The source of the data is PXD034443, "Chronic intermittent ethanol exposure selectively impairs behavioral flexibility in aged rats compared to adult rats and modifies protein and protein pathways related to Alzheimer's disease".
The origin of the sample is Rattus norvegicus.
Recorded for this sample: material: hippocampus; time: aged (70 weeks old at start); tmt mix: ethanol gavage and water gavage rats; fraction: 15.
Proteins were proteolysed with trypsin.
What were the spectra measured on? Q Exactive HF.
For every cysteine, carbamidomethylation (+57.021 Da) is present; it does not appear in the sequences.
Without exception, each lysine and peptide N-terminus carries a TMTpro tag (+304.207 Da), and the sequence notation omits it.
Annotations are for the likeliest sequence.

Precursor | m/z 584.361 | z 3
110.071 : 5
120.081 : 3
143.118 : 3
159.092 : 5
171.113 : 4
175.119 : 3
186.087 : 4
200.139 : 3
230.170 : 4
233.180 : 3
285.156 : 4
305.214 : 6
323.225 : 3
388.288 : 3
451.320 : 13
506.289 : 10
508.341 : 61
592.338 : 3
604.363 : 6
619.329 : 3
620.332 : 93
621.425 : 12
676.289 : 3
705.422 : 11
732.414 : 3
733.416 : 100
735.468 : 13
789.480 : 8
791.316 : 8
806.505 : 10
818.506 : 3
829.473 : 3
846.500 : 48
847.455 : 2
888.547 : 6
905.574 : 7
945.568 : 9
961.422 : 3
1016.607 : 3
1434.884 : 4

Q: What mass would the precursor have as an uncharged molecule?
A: 1750.061 Da, from (m/z − 1.00728) × 3.

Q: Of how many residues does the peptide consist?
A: Peptide length = 11 residues.

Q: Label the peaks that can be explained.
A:
- b4, 733.416
- b3, 620.332
- y2, 508.341
- b5, 846.500
- y4, 735.468
- y1, 451.320
- y3, 621.425
- a4, 705.422
- y5, 806.505
- b2, 506.289
- b6, 945.568
- y5-NH3, 789.480
- y6, 905.574
- cleaved tag, 305.214
- y6-NH3, 888.547
- int(AN), 186.087
- int(VA), 171.113
- int(VAN), 285.156
- a3, 592.338
- a5, 818.506
- int(VA-CO), 143.118
- b7, 1016.607
- b5-NH3, 829.473

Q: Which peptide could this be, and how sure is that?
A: SNNLIVANLGK
Assignment confidence: confident, 99%

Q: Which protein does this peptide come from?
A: Vacuolar protein sorting 13 homolog D (Vps13d, A0A8I6GHP9), residues 2043 to 2053; number of other genes with the same peptide: 1.